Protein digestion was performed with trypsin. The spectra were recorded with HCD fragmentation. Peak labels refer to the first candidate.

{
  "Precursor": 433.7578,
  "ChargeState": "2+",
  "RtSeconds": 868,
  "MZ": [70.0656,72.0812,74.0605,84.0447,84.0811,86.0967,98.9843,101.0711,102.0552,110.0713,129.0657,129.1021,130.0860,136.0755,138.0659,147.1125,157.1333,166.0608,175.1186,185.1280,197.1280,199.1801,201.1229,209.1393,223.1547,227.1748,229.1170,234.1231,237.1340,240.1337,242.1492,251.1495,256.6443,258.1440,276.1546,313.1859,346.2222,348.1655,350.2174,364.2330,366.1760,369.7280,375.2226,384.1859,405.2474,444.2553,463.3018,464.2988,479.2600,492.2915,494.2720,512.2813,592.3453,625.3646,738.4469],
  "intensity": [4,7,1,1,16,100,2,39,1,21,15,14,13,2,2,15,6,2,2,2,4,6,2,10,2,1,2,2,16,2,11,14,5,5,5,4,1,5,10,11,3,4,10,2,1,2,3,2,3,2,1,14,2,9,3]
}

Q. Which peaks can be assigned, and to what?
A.
y1 +K 147.11
y2 +E 276.15
y3 +V 375.22
y4 +H 512.28
y4^2 256.64
y5 +L 625.36
y5^2 313.19
y6 +L 738.45
y6^2 369.73
y7^2 +A 405.25
b2 +GA 129.07
b3 +L 242.15
b5 +LH 492.29
y1-H2O 129.10
y1-NH3 130.09
y2-H2O 258.14
y4-H2O 494.27
a2 101.07
a5 464.30
int AL-CO 157.13
int AL 185.13
int LL-CO 199.18
int VE-CO 201.12
int HV-CO 209.14
int LH-CO 223.15
int LL 227.17
int VE 229.12
int HV 237.13
int LH 251.15
int HVE-H2O 348.17
int LHV 350.22
int LLH 364.23
int HVE 366.18
int LLHV 463.30
int LHVE 479.26
imm(V) 72.08
imm(E-H2O) 84.04
imm(K-NH3) 84.08
imm(L/I) 86.10
imm(E) 102.06
imm(H) 110.07

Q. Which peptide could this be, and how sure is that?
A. GALLHVEK [0.99]

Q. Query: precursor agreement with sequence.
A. Calculated m/z 433.7584 implies an error of -1.3 ppm.

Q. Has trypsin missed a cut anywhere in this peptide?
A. No, none.

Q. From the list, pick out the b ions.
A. b2, b3 and b5.